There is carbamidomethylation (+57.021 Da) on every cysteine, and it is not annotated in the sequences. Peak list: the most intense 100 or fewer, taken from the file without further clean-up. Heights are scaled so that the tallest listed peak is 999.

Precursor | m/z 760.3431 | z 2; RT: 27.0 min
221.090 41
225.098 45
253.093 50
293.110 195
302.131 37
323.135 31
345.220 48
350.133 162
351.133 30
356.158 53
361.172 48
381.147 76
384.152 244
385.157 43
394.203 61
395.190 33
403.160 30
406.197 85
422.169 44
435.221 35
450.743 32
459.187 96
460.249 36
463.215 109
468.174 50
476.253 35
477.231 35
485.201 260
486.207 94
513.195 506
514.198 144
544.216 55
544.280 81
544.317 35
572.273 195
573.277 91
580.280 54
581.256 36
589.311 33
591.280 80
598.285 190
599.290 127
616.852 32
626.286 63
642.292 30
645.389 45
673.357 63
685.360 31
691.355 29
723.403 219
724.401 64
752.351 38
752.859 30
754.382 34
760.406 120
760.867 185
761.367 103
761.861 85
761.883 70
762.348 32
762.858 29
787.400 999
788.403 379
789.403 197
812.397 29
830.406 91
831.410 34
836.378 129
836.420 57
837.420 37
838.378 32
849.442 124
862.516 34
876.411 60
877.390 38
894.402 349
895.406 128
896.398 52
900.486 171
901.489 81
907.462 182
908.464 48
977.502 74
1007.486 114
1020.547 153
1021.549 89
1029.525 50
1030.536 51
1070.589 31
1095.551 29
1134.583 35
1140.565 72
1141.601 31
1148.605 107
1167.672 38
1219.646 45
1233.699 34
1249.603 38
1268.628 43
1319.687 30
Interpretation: YGYEIPVDM(diox)LCK
Confidence: 30%
Competing matches: anything else (70%)
Measured neutral mass: 1518.672 Da
Peaks accounted for: 894.40 = y7, 1007.49 = y8 +I, 221.09 = b2 +YG, 384.15 = b3 +Y, 513.20 = b4 +E, 626.29 = b5 +I, 356.16 = a3, 485.20 = a4, 598.29 = a5, 385.16 = b3 13C, 486.21 = a4 13C, 514.20 = b4 13C, 599.29 = a5 13C, 895.41 = y7 13C

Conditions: Sample source (organism): Mus musculus. Sample conditions: material: spleen macrophages; health: beta-thalassemia; genotype: Hbbth3/+ (heterozygous beta1/beta2 globin deletion). Enzyme used for proteolysis: trypsin. Which instrument? timsTOF Pro 2.